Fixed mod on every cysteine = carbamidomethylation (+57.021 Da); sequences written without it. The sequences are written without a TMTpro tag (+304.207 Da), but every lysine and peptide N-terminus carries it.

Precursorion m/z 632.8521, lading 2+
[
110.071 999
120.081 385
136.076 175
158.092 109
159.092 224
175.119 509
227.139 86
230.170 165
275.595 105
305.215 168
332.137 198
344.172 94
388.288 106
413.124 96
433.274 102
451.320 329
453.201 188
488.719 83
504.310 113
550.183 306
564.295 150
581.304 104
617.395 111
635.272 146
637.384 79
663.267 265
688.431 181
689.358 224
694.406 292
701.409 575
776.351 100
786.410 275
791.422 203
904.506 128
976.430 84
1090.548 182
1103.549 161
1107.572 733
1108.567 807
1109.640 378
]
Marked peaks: y1 (175.119), y6 (701.409), b3 (564.295), b6 (791.422), b7 (904.506), y1-NH3 (158.092), y2-NH3 (344.172), imm(W) (159.092), whole tag (305.215)
Likeliest peptide: SGDIGGLWR
Est. probability: 99%
Modifications: only the fixed ones | Precursor mass error: +0.0 ppm | Source protein: Flavin-containing monooxygenase 5 (Fmo5, P97872) | Location: 35-43 | Protein's organism: Mus musculus | Precursor neutral mass: 1263.690 Da

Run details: The study covers Acyrthosiphon pisum and Mus musculus. Sample details: material: tissue membrane protein fraction (pooled TMT mix of six tissues); tmt channels: kidney, heart, brain, liver, brown adipose tissue, white adipose tissue (2 replicates each), tissue mixture; extract: SDC-ACE enriched de-palmitoylated peptides; method: TMTpro labelling, high pH RP fractionation, Orbitrap Exploris 480, HCD; fraction: high pH fraction 05. The proteins were cleaved with trypsin. Fragmented by HCD.